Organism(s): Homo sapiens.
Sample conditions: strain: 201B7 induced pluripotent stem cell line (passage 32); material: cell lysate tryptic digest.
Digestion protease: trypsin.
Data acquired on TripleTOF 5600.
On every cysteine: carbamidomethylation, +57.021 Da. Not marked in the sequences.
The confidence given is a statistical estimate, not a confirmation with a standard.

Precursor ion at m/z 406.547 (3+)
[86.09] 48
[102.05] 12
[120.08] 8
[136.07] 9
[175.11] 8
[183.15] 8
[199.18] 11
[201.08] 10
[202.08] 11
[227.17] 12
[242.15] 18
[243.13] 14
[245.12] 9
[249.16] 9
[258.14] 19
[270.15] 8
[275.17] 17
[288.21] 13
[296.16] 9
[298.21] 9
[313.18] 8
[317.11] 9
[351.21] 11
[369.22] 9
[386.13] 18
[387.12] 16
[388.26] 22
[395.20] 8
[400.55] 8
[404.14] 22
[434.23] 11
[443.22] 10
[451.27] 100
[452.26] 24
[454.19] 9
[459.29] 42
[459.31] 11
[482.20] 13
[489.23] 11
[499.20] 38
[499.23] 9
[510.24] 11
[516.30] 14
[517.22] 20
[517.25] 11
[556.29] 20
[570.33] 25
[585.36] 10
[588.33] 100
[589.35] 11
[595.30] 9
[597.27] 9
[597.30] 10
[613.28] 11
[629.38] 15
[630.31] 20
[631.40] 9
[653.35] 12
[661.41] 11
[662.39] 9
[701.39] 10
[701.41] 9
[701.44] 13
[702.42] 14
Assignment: NSDSILEAIQK (99%)
Protein: NADH dehydrogenase [ubiquinone] flavoprotein 2, mitochondrial (NDUFV2, P19404)
Location: 144-154
Measured neutral mass: 1216.619 Da
Residues the ladder does not order: N1-S2, Q10-K11
Fragment ions:
immonium L/I	86.09
internal IL-CO	199.18
b2+	202.08
internal IL	227.17
internal IQ	242.15
internal LE	243.13
y2-NH3+	258.14
y2+	275.17
internal AIQ	313.18
b3+	317.11
y6++	351.21
b4-H2O+	386.13
b4-NH3+	387.12
y3+	388.26
b4+	404.14
y8++	451.27
y4+	459.29
a5+	489.23
b5-H2O+	499.20
b5+	517.22
y5-H2O+	570.33
y5+	588.33
b6-NH3+	613.28
b6+	630.31
y6+	701.41